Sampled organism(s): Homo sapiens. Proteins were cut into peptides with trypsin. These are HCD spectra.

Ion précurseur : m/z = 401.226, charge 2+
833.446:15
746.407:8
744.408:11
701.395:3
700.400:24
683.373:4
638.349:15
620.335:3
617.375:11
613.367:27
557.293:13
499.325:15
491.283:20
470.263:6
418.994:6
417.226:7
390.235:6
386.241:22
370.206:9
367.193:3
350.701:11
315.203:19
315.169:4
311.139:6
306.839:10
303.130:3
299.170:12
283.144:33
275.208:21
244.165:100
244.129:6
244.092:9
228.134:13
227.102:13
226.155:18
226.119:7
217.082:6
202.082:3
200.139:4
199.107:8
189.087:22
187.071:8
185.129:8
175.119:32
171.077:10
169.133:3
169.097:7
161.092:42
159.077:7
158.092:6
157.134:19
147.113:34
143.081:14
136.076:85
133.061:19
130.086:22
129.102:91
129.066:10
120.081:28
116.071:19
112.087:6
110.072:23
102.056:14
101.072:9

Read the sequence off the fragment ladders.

With a charge of 2+, the precursor at m/z 401.226 amounts to 800.437 Da as a neutral molecule.

y series (read from the C-terminus; start 19.018, water plus a proton):
y1 147.113: +128.095 = K
y2 244.165: +97.052 = P
y3 315.203: +71.038 = A
y4 386.241: +71.038 = A
y5 499.325: +113.084 = L/I
y6 613.367: +114.042 = N
y7 700.400: +87.033 = S
From the last y ion to the intact peptide (MH+): 101.04 = T

b series, reading in from the N-terminus, initial value a proton (1.007):
b2 189.087: +188.080 = a gap consistent with G + M, or S + T
b3 303.130: +114.043 = N

Match = TSNLAAPK, mass (calc.) = 800.439 Da. Caveat: nothing in these steps tells L from I.

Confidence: very strong
Marked peaks: [(147.113, "y1 +K"), (244.165, "y2 +P"), (315.203, "y3 +A"), (386.241, "y4 +A"), (499.325, "y5 +L"), (613.367, "y6 +N"), (700.400, "y7 +S"), (350.701, "y7^2"), (189.087, "b2 +TS"), (303.130, "b3 +N"), (129.102, "y1-H2O"), (130.086, "y1-NH3"), (226.155, "y2-H2O"), (683.373, "y7-NH3"), (171.077, "b2-H2O"), (161.092, "a2"), (299.170, "internal NLA"), (315.169, "internal SNL"), (370.206, "internal NLAA")]